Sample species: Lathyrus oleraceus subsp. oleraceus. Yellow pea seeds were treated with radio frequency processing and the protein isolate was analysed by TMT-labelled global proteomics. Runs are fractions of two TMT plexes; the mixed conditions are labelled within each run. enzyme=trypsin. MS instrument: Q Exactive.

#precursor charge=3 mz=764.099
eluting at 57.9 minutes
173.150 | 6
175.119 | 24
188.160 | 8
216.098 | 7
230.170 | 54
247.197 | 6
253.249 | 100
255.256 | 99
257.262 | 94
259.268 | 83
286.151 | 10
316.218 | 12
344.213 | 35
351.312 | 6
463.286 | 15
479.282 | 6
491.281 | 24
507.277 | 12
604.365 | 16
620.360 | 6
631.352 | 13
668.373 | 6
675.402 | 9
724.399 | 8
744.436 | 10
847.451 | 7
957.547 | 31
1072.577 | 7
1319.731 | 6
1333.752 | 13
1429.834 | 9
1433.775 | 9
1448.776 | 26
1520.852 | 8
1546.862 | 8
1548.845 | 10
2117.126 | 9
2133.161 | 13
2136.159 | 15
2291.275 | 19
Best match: [+229.1629]-NFLAGK[+229.1629]EDNVISQIQR - secure, 99%
Molecular formula: C95[13C]8H170N26[15N]2O30
Explained intensity: 34%
Backbone bonds with an ion: 10 of 15
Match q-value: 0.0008
Source protein: Cupin type-1 domain-containing protein (KIW84_056028, A0A9D4X1R0)
Residues whose order the peaks leave open: G5-E7, S12-Q15
Peak annotations: y1 (175.119), cleaved tag (230.170), y2-17 (286.151), a1 (316.218), b1 (344.213), a2 (463.286), y8(2+) (479.282), b2 (491.281), b3 (604.365), y5 (631.352), b4 (675.402), b9(2+) (724.399), y6 (744.436), y8 (957.547), y9 (1072.577), b8 (1333.752), b10 (1546.862)